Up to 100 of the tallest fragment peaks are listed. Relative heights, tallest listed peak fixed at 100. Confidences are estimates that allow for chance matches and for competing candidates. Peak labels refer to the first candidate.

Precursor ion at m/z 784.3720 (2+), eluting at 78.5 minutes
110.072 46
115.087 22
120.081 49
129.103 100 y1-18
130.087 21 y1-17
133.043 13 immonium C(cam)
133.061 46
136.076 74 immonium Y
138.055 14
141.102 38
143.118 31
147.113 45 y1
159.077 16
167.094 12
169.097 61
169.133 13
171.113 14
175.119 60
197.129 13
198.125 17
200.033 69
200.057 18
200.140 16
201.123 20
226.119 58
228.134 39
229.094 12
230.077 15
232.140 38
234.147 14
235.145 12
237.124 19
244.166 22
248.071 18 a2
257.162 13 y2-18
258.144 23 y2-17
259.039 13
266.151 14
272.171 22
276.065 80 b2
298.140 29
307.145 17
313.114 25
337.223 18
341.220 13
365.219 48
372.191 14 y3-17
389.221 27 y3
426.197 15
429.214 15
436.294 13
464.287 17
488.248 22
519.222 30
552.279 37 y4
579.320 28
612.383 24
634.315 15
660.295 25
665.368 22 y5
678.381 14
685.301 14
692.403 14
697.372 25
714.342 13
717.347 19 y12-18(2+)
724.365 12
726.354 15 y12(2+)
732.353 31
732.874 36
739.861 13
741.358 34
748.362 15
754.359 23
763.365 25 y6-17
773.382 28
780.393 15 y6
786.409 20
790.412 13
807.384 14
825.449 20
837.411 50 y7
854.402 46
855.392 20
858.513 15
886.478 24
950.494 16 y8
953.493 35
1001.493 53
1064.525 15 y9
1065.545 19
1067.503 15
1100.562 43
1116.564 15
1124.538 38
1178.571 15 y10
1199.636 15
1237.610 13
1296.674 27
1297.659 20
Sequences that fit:
1. DC[Carbamidomethyl]INNLGDIYNQK isolated at M+1 (highly likely, 85%)
Calculated mass: 1565.7144 Da; Share of listed intensity explained: 25%; Order not fixed by the main ion series: N11-Q12

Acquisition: Sampled organism(s): Tenebrio molitor. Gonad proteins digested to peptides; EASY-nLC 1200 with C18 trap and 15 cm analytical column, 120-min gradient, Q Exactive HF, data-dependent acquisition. Sample details: material: ovary; time: 1 days post-eclosion. The digestion used trypsin. The mass spectrometer used was Q Exactive HF, with HCD as the fragmentation method.